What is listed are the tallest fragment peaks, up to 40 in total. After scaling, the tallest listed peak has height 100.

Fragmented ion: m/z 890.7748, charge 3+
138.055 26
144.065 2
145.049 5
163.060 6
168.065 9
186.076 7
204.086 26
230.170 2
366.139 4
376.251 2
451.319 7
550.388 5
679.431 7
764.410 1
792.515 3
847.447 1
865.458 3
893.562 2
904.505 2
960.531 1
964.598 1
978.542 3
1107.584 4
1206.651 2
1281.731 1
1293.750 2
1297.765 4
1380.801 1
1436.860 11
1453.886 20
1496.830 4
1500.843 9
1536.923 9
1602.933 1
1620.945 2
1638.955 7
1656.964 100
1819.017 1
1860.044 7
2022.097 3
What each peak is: Y1 1656.964, HexNAc fragment oxonium 138.055, HexNAc oxonium 204.086, Y0 1453.886, HexNAc-2H2O oxonium 168.065, y1 451.319, HexNAc-H2O oxonium 186.076, y3 679.431, Y2 1860.044, y2 550.388, HexHexNAc oxonium 366.139, Y3 2022.097, y4 792.515, y5 893.562, b1 376.251, HexNAc fragment oxonium 144.065, b6 904.505, y6 964.598
Peptide: [TMTpro]-AN[Glycan:HexNAc2Hex5]ATIEVK[TMTpro] (strong)
Modified residues: a TMTpro tag on the N-terminus, an N-glycan of composition HexNAc2Hex5 on N2 and a TMTpro tag on K8 | Elemental formula: C98[13C]14H190N14[15N]4O54 | Mass error: -0.0 ppm | Matched intensity: 75% | Bond coverage: 7 of 7 | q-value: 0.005 | Protein match: Neuroplastin (Nptn, P97546) | Protein positions: 227-234 | Taxon: Rattus norvegicus | Residues the ladder does not order: none

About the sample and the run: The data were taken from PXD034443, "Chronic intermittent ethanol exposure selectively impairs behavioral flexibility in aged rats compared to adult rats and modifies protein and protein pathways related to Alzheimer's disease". The biological source of the sample is Rattus norvegicus. Conditions of this sample: material: hippocampus; time: young adult (8 weeks old at start); tmt mix: ethanol gavage and water gavage rats; fraction: 23. Peptides were generated by digestion with trypsin. MS used: Q Exactive HF.